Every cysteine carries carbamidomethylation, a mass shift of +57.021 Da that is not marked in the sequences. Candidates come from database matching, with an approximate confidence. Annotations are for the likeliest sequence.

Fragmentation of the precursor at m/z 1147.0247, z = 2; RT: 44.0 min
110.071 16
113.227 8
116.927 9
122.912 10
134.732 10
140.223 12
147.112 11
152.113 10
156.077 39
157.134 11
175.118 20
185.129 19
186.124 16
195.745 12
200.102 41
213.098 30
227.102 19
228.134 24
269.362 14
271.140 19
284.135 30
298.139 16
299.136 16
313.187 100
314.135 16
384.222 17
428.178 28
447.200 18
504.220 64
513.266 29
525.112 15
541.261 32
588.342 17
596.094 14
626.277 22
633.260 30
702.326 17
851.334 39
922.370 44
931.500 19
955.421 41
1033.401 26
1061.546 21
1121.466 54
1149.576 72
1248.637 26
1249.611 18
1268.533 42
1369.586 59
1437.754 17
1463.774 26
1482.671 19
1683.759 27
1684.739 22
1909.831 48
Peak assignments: {"156.077": "y1 +H", "213.098": "y2 +G", "284.135": "y3 +A", "447.200": "y4 +Y", "504.220": "y5 +G", "633.260": "y6 +E", "851.334": "y8 +SM", "922.370": "y9 +A", "1121.466": "y11 +AQ", "1268.533": "y12 +F", "1369.586": "y13 +T", "1482.671": "y14 +I", "1909.831": "y18", "955.421": "y18^2+", "185.129": "b2 +IA", "313.187": "b3 +Q", "384.222": "b4 +A", "1033.401": "y10-NH3", "157.134": "a2", "200.102": "AQ internal", "227.102": "PE internal", "228.134": "NI internal", "271.140": "AQA internal", "298.139": "APE internal", "314.135": "PES internal", "428.178": "PESN internal", "541.261": "PESNI internal", "110.071": "imm H"}
Candidate sequences:
* IAQAPESNITFAQASMEGYAGH (99%)
PTMs: none
Chemical formula: C99H149N27O34S
Calculated monoisotopic mass: 2292.0481 Da
Precursor mass error: -5.8 ppm
Matched intensity: 65%
Cleavages seen: 15 of 21
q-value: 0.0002
Precursor neutral mass: 2292.035 Da
Stretches of unproven order: I1-A2, P5-N8, A12-Q13, S15-M16

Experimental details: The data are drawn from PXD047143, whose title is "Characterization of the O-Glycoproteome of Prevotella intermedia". Source species: Prevotella intermedia ATCC 25611 = DSM 20706. The sample: strain: ATCC 25611. Protein digestion was performed with trypsin. Instrument = Orbitrap Fusion Lumos.